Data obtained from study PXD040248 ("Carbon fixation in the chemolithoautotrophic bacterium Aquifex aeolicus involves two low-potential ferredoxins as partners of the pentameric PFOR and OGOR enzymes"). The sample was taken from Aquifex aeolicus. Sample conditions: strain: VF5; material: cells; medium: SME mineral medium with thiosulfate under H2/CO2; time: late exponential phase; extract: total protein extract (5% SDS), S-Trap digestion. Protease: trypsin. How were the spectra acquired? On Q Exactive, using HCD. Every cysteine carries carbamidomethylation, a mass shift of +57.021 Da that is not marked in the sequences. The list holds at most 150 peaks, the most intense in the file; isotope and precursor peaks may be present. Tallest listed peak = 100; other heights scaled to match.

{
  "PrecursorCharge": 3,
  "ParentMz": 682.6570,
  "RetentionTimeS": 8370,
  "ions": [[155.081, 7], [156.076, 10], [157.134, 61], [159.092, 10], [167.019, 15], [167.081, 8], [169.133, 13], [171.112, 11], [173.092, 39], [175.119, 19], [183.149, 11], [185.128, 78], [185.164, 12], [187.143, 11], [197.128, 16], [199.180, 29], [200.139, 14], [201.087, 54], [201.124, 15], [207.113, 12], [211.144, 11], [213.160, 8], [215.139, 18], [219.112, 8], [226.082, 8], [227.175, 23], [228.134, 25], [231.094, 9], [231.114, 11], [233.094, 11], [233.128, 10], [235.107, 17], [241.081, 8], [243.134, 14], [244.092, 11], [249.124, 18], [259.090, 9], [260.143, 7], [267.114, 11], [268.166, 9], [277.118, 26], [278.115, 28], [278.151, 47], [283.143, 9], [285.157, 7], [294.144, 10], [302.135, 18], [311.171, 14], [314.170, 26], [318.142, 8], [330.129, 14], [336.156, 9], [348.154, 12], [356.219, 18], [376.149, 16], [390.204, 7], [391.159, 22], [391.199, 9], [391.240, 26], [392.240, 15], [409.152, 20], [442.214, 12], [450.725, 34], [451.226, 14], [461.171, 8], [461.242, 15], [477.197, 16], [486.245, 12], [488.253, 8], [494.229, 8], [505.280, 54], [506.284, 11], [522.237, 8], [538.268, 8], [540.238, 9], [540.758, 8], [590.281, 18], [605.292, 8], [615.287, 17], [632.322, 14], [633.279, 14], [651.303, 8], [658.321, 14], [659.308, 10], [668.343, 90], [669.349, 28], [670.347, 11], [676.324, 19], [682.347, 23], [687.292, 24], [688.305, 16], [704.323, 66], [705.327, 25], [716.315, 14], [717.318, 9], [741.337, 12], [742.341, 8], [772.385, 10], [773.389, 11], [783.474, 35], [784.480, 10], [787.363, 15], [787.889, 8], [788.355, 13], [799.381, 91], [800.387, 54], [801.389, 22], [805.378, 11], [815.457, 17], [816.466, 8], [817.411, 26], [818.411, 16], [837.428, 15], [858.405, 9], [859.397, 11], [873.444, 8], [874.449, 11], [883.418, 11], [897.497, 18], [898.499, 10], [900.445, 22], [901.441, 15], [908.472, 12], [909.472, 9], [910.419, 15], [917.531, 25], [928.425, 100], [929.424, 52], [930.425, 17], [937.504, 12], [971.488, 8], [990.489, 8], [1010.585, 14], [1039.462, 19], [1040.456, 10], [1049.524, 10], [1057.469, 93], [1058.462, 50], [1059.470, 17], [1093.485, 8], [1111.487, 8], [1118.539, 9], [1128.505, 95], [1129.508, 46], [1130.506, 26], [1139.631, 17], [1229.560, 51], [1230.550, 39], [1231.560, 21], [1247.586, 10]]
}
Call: IAEFENLTAEEMYNLMK
P(correct): 0.99
Modifications: none | Calculated monoisotopic mass: 2044.9486 Da | Mass error: +0.3 ppm | Matched intensity: 61% | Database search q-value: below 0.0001 | Source protein: Anthranilate phosphoribosyltransferase (trpD, O66576) | Neutral mass: 2044.949 Da
Fragment matches:
m/z 155.081: internal TA-H2O
m/z 157.134: a2
m/z 173.092: internal TA
m/z 185.128: b2
m/z 187.143: internal LT-CO
m/z 197.128: internal LT-H2O
m/z 200.139: internal NL-CO
m/z 201.087: internal AE
m/z 215.139: internal LT
m/z 226.082: internal EN-H2O
m/z 228.134: internal NL
m/z 244.092: internal EN
m/z 249.124: internal EF-CO
m/z 260.143: y2-H2O
m/z 277.118: internal EF
m/z 278.115: internal YN
m/z 278.151: y2
m/z 302.135: internal TAE
m/z 314.170: b3
m/z 330.129: internal AEE
m/z 348.154: internal AEF
m/z 391.159: internal FEN
m/z 391.199: internal YNL
m/z 391.240: y3
m/z 392.240: y3 isotope
m/z 409.152: internal MYN
m/z 461.171: internal AEEM
m/z 461.242: b4
m/z 477.197: internal AEFE
m/z 488.253: y4-NH3
m/z 505.280: y4
m/z 506.284: y4 isotope
m/z 522.237: internal MYNL
m/z 590.281: b5
m/z 615.287: y10++
m/z 668.343: y5
m/z 669.349: y5 isotope
m/z 670.347: y5 2nd isotope
m/z 687.292: b6-NH3
m/z 704.323: b6
m/z 705.327: b6 isotope
m/z 799.381: y6
m/z 800.387: y6 isotope
m/z 801.389: y6 2nd isotope
m/z 817.411: b7
m/z 818.411: b7 isotope
m/z 900.445: b8-H2O
m/z 901.441: b8-H2O isotope
m/z 910.419: y7-H2O
m/z 928.425: y7
m/z 929.424: y7 isotope
m/z 930.425: y7 2nd isotope
m/z 971.488: b9-H2O
m/z 1039.462: y8-H2O
m/z 1057.469: y8
m/z 1111.487: y9-NH3
m/z 1118.539: b10
m/z 1128.505: y9
m/z 1129.508: y9 isotope
m/z 1130.506: y9 2nd isotope
m/z 1229.560: y10
m/z 1247.586: b11